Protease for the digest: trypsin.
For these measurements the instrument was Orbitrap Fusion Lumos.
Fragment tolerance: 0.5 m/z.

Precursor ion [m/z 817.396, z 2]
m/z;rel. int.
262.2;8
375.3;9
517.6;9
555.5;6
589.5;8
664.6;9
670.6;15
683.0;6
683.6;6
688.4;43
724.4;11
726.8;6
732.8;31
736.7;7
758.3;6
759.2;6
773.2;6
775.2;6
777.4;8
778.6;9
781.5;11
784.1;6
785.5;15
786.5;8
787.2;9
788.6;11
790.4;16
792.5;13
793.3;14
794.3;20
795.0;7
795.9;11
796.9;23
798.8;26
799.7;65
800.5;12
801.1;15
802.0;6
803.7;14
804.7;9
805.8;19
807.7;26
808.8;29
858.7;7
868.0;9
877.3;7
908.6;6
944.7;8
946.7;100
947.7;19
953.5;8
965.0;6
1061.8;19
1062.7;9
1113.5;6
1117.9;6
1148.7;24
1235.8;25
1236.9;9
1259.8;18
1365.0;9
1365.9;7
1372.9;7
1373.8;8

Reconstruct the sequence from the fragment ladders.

The precursor ion at m/z 817.396 carries charge 2+, so its neutral mass is 1632.777 Da.

y series (read from the C-terminus; start 19.018, water plus a proton):
y2 262.2: +243.2 = maybe D + K/Q, or E + N, or G + W, or R + S; order not shown
y3 375.3: +113.1 = L/I
y5 517.6: +142.3 = tentatively A + A
y6 664.6: +147.0 = tentatively F, or M(+15.99)
y7 778.6: +114.0 = N
y9 946.7: +168.1 = maybe A + P; order not shown
y10 1061.8: +115.1 = D
y11 1148.7: +86.9 = S
y12 1235.8: +87.1 = S
y13 1365.0: +129.2 = E
Gap between the last y ion and the whole peptide (MH+): 268.8 = maybe L/I + R; order not shown

Series: b; read from: N-terminus; start: a proton (1.007):
b(n) 688.4: +687.4 = residues not identified by this step
b(n) 785.5: +97.1 = P
b(n) 1259.8: +474.3 = residues not identified by this step
b(n) 1372.9: +113.1 = L/I
Subtracting water and the last b ion from MH+: 242.9 = maybe D + K/Q, or E + N, or G + W, or R + S; order not shown

Joining the ladders at b 785.5 and y 778.6: 70.7 = A

Putting the steps together: <gap 268.8>ESSDPAN<gap 147.0><gap 142.3>L<gap 243.2>. This is not a full sequence. Each L may be isoleucine.

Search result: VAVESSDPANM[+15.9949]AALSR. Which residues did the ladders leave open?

268.8: VAV, 269.174 by calculation
147.0: M[+15.9949], 147.035 by calculation
142.3: AA, 142.074 by calculation
243.2: SR, 243.133 by calculation
Its calculated mass is 1632.778 Da, and the precursor gives 1632.777.

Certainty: almost certain
Ions assigned:
y2	262.2
y3	375.3
y5	517.6
b6-18	555.5
y6	664.6
b7-18	670.6
y13^2	683.0
b7	688.4
y14^2	732.8
y7	778.6
b8	785.5
b8 iso1	786.5
p-18^2	808.8
y9	946.7
y9 iso1	947.7
b10-17	953.5
y10	1061.8
y10 iso1	1062.7
y11	1148.7
y12	1235.8
y12 iso1	1236.9
b13	1259.8
y13	1365.0
y13 iso1	1365.9
b14	1372.9